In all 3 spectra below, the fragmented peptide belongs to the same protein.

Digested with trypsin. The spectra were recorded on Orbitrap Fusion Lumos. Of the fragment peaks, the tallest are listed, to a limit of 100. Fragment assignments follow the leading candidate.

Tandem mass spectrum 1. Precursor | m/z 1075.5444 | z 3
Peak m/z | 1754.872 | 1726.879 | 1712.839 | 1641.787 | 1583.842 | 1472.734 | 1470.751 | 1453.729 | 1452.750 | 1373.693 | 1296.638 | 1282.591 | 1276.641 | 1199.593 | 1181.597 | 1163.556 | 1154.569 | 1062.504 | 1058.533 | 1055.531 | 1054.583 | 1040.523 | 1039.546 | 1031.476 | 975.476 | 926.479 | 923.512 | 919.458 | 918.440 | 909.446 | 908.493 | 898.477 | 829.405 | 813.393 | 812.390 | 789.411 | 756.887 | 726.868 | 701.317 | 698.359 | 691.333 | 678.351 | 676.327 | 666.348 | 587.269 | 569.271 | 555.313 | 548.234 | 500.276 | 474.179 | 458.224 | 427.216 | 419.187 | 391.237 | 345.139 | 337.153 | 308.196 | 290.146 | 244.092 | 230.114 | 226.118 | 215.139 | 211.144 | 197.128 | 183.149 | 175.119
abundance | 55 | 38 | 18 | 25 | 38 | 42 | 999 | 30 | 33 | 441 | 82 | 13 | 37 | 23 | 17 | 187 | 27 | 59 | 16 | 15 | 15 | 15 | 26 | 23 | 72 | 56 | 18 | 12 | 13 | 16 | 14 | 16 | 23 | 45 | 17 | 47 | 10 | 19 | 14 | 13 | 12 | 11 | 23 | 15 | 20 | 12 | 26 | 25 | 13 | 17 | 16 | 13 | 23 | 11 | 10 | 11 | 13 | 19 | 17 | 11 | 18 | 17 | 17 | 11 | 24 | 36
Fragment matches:
y1: 175.12
internal PI-CO: 183.15
b2-H2O: 197.13
internal PI: 211.14
b2: 215.14
internal TQ: 230.11
internal QD: 244.09
y2: 290.15
internal LPP: 308.20
internal TQD: 345.14
y3: 419.19
internal PIDT: 427.22
b4: 458.22
internal KEEL: 500.28
y4: 548.23
internal PIDTK: 555.31
b10-NH3^2: 569.27
b5: 587.27
y5: 676.33
y12-H2O^2: 678.35
b6: 701.32
y13-H2O^2: 726.87
b13^2: 756.89
y6: 789.41
b7-NH3: 812.39
b7: 829.41
b8-NH3: 909.45
y7: 918.44
b16^2: 926.48
y8: 975.48
b9: 1039.55
y9: 1062.50
b10: 1154.57
y10: 1163.56
y11: 1276.64
y12: 1373.69
y13-H2O: 1452.75
y13-NH3: 1453.73
y13: 1470.75
y14: 1583.84
b14: 1641.79
a15: 1726.88
b15: 1754.87
Top hit: LTQDENKPIDTKEELPPITSGELKEEDR
Conf.: 0.99

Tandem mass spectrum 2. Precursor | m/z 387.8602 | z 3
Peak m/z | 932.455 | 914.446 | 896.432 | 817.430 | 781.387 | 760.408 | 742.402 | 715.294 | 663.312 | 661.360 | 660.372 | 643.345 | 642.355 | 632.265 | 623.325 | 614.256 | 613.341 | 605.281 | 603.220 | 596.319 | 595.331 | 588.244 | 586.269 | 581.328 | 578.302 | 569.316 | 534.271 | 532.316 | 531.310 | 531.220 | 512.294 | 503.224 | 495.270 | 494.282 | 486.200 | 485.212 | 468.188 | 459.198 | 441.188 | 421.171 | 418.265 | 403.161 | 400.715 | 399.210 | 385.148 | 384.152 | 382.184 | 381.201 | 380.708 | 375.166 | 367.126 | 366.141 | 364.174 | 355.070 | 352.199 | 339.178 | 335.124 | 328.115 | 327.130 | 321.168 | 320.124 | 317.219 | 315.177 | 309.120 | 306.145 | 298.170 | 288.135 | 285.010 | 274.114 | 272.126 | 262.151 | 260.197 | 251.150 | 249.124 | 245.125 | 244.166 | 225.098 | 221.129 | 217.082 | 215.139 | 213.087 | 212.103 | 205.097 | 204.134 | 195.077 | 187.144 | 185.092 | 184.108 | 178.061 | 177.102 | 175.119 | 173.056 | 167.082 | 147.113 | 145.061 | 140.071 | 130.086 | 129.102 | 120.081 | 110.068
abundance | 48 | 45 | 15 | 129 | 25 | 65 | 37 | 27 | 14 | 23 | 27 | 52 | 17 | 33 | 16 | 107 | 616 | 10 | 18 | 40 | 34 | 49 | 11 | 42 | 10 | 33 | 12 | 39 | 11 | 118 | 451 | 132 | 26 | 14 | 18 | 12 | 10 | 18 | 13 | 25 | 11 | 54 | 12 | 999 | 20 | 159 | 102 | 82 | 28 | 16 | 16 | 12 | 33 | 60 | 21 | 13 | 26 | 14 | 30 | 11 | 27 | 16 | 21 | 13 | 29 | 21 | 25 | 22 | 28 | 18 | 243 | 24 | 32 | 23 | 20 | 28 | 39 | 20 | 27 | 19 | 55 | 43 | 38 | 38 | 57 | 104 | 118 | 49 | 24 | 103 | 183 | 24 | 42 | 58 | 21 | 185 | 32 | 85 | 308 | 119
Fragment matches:
immonium F: 120.08
internal DG-CO: 145.06
internal DG: 173.06
y1: 175.12
internal GF-CO: 177.10
internal TI-CO: 187.14
internal GF: 205.10
b2-H2O: 212.10
b2-NH3: 213.09
internal TI: 215.14
internal TD: 217.08
internal FT-CO: 221.13
internal HS: 225.10
y2-NH3: 245.13
internal FT: 249.12
internal IH: 251.15
y2: 262.15
internal GFT-H2O: 288.14
y5-H2O^2: 298.17
internal GFT: 306.15
internal DGF: 320.12
b3-H2O: 327.13
b3-NH3: 328.12
internal TIH: 352.20
y6^2: 380.71
y3-H2O: 381.20
precursor-NH3^3: 382.18
b4-H2O: 384.15
y3: 399.21
internal TDGF: 421.17
y4-H2O: 494.28
y4-NH3: 495.27
y4: 512.29
b5-H2O: 531.22
y5-H2O: 595.33
y5-NH3: 596.32
y5: 613.34
b6-H2O: 632.27
y6-H2O: 742.40
y6: 760.41
y7: 817.43
y8-H2O: 914.45
y8: 932.46
Top hit: QTDGFTIHSR
Conf.: 0.99
Further peaks fit a co-eluting peptide: GHYTIGK (2+), giving y1 147.11, y2 204.13, y3 317.22, y4 418.27, b4 459.20, y5 581.33

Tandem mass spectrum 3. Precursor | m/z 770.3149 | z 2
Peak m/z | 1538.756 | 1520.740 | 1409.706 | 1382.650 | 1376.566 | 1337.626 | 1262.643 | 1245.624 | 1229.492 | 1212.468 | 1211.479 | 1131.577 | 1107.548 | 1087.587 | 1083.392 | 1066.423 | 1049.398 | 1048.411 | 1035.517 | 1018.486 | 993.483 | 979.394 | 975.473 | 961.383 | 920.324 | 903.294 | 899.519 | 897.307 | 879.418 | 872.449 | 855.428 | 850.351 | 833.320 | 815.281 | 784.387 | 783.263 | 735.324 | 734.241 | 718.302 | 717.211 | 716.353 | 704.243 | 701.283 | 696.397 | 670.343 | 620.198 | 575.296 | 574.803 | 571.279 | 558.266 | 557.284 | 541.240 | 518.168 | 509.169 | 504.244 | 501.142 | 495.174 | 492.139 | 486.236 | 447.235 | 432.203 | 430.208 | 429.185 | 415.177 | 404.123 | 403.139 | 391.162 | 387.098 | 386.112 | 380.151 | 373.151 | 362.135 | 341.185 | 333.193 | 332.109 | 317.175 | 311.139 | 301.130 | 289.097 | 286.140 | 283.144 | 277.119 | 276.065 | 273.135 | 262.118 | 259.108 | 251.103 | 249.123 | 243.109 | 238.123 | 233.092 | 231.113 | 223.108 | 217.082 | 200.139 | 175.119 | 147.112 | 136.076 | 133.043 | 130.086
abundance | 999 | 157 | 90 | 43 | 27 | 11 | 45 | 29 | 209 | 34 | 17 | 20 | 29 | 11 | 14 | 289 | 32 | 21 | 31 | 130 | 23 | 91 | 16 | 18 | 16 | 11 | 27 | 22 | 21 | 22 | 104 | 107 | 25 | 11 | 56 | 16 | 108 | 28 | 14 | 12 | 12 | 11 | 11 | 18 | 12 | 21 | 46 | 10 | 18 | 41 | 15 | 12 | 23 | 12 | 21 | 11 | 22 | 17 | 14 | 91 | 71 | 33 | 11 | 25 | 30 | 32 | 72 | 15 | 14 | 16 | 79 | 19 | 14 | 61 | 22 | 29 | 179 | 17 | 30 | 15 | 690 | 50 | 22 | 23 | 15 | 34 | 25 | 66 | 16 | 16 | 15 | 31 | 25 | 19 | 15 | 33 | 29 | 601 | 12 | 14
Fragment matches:
y1-NH3: 130.09
immonium C(cam): 133.04
immonium Y: 136.08
y1: 147.11
internal SE: 217.08
internal YS-CO: 223.11
internal YS-H2O: 233.09
internal QN: 243.11
internal YS: 251.10
internal NW-CO: 273.14
internal DC[Carbamidomethyl]: 276.07
a2: 283.14
internal C[Carbamidomethyl]Q: 289.10
internal NW: 301.13
b2: 311.14
internal SED: 332.11
y2: 333.19
internal C[Carbamidomethyl]QN: 403.14
internal DC[Carbamidomethyl]Q: 404.12
internal QNW: 429.19
y3-NH3: 430.21
y3: 447.24
internal SEDC[Carbamidomethyl]: 492.14
internal YSED: 495.17
internal DC[Carbamidomethyl]QN: 518.17
y4-H2O: 557.28
y4-NH3: 558.27
y4: 575.30
y5-NH3: 718.30
y5: 735.32
y6-NH3: 833.32
y6: 850.35
y7-H2O: 961.38
y7: 979.39
y8-H2O: 1048.41
y8-NH3: 1049.40
y8: 1066.42
y9-H2O: 1211.48
y9-NH3: 1212.47
y9: 1229.49
y10: 1376.57
Top hit: YFYSEDC[Carbamidomethyl]QNWK
Conf.: 0.99
Further peaks fit a co-eluting peptide: EFNLYANVRPC[Carbamidomethyl]R (2+), giving y1 175.12, b2 277.12, b3 391.16, y3 432.20, b4 504.24, y7 872.45, y8 1035.52, y10 1262.64, y11 1409.71

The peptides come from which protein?
Radial spoke head protein 9 homolog (g.28612, A0A1B6FI50, Cuerna arida).

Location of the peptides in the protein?
YFYSEDCQNWK (73-83), LTQDENKPIDTKEELPPITSGELKEEDR (208-235), QTDGFTIHSR (258-267).

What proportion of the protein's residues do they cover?
49 out of 422 residues (12%).